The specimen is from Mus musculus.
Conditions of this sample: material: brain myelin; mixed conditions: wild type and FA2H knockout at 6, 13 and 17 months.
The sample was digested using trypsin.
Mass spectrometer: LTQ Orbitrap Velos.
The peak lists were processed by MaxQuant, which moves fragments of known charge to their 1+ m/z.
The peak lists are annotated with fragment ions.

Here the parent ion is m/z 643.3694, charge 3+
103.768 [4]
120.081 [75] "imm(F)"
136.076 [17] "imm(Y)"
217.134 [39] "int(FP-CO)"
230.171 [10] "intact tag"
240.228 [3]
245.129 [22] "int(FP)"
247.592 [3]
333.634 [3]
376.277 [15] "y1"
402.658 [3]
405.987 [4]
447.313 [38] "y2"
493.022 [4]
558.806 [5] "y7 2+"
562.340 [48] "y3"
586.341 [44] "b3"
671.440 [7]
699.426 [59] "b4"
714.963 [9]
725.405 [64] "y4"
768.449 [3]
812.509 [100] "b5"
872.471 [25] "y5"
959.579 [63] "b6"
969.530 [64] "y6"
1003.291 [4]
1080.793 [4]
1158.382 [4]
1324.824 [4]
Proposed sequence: [+229.1629]-LNEILFPFYDAK[+229.1629]
Probability: 99%
Could also be: none in contention
Mass error: +0.1 ppm | Share of listed intensity explained: 92% | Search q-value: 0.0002 | Protein's organism: Mus musculus | Measured neutral mass: 1927.086 Da | Residues whose order the peaks leave open: L1-E3